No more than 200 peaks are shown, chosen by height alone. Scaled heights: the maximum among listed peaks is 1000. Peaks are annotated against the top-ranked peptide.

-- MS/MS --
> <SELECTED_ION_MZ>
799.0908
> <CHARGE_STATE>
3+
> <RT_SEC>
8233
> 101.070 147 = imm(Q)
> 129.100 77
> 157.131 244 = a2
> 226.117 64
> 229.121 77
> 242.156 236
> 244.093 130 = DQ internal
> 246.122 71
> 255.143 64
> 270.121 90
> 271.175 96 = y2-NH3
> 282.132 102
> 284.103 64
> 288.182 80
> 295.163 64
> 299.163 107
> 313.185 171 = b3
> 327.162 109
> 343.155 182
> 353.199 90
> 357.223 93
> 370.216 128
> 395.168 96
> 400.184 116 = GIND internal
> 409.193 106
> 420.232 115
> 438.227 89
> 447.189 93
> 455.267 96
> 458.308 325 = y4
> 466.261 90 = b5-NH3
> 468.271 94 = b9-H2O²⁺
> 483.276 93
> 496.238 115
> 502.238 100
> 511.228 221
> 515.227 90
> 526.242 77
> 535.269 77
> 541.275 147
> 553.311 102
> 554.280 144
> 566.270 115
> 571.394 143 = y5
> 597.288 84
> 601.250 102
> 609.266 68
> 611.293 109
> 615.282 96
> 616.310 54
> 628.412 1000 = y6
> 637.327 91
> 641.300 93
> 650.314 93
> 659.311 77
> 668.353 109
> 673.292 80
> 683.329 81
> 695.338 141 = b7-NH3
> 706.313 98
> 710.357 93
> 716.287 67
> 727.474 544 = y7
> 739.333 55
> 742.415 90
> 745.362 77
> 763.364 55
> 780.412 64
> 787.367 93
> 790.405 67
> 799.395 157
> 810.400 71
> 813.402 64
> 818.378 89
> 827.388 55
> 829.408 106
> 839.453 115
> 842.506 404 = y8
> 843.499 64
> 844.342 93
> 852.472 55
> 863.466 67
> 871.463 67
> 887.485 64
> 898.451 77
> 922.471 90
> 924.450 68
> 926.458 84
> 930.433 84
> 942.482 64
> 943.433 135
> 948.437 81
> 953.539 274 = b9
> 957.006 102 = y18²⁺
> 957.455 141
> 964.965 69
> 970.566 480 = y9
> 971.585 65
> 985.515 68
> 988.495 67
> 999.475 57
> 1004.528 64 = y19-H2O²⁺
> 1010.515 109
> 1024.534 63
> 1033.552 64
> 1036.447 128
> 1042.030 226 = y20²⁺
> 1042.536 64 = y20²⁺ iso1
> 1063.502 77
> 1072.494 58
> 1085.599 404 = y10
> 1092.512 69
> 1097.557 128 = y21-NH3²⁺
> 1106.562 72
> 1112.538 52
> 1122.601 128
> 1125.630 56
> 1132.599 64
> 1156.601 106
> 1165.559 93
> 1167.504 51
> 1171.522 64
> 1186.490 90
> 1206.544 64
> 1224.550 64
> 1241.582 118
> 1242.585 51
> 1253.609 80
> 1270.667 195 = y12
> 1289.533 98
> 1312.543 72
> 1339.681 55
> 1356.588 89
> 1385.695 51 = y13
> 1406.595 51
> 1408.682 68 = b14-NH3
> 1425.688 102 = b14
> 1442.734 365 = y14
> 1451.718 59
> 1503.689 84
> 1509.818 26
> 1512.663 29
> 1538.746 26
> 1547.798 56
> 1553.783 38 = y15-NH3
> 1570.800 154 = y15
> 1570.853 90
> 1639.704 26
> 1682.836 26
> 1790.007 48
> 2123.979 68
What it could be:
  ALQGINDLKGDNADQDVGIAVLR 99%
Theoretical neutral mass: 2394.2503 Da
Precursor neutral mass: 2394.251 Da
Order not fixed by the main ion series: A1-Q3, G4-I5, N6-L8, N12-A13, A20-R23

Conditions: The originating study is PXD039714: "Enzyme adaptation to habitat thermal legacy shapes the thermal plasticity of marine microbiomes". Sample details: organism: marine sediment microbial community; material: marine sediment proteome. The protease used was trypsin. MS/MS acquired on TripleTOF 5600.